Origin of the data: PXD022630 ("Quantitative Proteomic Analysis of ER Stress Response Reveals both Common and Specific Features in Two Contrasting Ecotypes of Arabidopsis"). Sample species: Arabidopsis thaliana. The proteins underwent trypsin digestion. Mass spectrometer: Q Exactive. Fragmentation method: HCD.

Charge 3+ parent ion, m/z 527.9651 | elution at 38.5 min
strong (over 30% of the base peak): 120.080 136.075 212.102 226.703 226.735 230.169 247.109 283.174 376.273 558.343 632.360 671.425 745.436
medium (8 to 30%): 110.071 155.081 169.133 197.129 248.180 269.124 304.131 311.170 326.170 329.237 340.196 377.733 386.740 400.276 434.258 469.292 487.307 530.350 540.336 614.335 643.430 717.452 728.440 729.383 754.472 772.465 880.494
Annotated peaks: 212.102 = internal PGG, 230.169 = cleaved tag, 247.109 = y2, 304.131 = y3, 311.170 = internal VPGG, 329.237 = b1, 400.276 = b2, 469.292 = b3-H2O, 487.307 = b3, 530.350 = a4, 540.336 = b4-H2O, 558.343 = b4, 643.430 = a5, 671.425 = b5, 772.465 = b6
Sequence: (+229.16)-VASAITPVPGGVGPM (very strong, 99%)
Mods: a TMT 6/10/11-plex tag on the N-terminus | Explained intensity: 33% | Backbone bonds with an ion: 8 of 14